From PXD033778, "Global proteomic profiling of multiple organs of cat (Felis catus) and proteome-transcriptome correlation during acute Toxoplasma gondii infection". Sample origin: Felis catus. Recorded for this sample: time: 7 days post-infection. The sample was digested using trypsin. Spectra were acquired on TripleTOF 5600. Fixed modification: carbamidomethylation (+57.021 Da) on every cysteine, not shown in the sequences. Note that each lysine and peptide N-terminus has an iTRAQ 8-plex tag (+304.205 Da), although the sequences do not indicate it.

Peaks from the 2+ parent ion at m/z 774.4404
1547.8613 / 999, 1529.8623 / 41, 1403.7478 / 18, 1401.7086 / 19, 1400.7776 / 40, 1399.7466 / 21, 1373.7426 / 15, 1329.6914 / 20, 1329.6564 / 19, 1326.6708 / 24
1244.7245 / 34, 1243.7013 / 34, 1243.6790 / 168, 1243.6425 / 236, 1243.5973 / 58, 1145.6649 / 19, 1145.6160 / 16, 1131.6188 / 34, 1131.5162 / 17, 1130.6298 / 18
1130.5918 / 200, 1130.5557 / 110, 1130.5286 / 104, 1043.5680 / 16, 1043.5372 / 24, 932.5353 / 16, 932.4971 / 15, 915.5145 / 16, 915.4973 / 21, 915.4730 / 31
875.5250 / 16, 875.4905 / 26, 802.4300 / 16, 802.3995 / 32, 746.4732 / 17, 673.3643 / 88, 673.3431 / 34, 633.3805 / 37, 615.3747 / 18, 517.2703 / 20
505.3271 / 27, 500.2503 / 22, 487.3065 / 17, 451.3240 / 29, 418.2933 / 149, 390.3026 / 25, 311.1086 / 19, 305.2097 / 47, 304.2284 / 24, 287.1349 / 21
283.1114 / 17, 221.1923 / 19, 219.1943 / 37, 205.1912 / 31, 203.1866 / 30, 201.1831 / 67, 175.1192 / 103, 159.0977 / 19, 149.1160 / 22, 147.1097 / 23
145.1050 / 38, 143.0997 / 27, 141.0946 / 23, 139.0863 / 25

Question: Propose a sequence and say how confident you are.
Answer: LSQLEGVNVER
Estimated confidence: high, 90%
Other possibilities: none in contention

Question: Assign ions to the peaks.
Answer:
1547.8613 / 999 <precursor>, 1529.8623 / 41 <?>, 1403.7478 / 18 <?>, 1401.7086 / 19 <?>, 1400.7776 / 40 <?>, 1399.7466 / 21 <?>, 1373.7426 / 15 <b10>, 1329.6914 / 20 <?>, 1329.6564 / 19 <?>, 1326.6708 / 24 <?>
1244.7245 / 34 <b9>, 1243.7013 / 34 <?>, 1243.6790 / 168 <?>, 1243.6425 / 236 <?>, 1243.5973 / 58 <?>, 1145.6649 / 19 <b8>, 1145.6160 / 16 <?>, 1131.6188 / 34 <?>, 1131.5162 / 17 <?>, 1130.6298 / 18 <?>
1130.5918 / 200 <y10>, 1130.5557 / 110 <?>, 1130.5286 / 104 <?>, 1043.5680 / 16 <?>, 1043.5372 / 24 <y9>, 932.5353 / 16 <b6>, 932.4971 / 15 <?>, 915.5145 / 16 <b6-NH3>, 915.4973 / 21 <y8>, 915.4730 / 31 <?>
875.5250 / 16 <b5>, 875.4905 / 26 <?>, 802.4300 / 16 <?>, 802.3995 / 32 <y7>, 746.4732 / 17 <b4>, 673.3643 / 88 <y6>, 673.3431 / 34 <?>, 633.3805 / 37 <b3>, 615.3747 / 18 <b3-H2O>, 517.2703 / 20 <y4>
505.3271 / 27 <b2>, 500.2503 / 22 <y4-NH3>, 487.3065 / 17 <?>, 451.3240 / 29 <?>, 418.2933 / 149 <b1>, 390.3026 / 25 <a1>, 311.1086 / 19 <?>, 305.2097 / 47 <?>, 304.2284 / 24 <?>, 287.1349 / 21 <y2-NH3>
283.1114 / 17 <?>, 221.1923 / 19 <?>, 219.1943 / 37 <?>, 205.1912 / 31 <?>, 203.1866 / 30 <?>, 201.1831 / 67 <?>, 175.1192 / 103 <y1>, 159.0977 / 19 <?>, 149.1160 / 22 <?>, 147.1097 / 23 <?>
145.1050 / 38 <?>, 143.0997 / 27 <?>, 141.0946 / 23 <?>, 139.0863 / 25 <?>

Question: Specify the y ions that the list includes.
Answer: y1, y4, y6, y7, y8, y9 and y10.

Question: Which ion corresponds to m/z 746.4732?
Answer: That's b4 at m/z 746.4732, in other words the first 4 residues (LSQL), charge 1+.

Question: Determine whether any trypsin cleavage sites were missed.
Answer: It has none.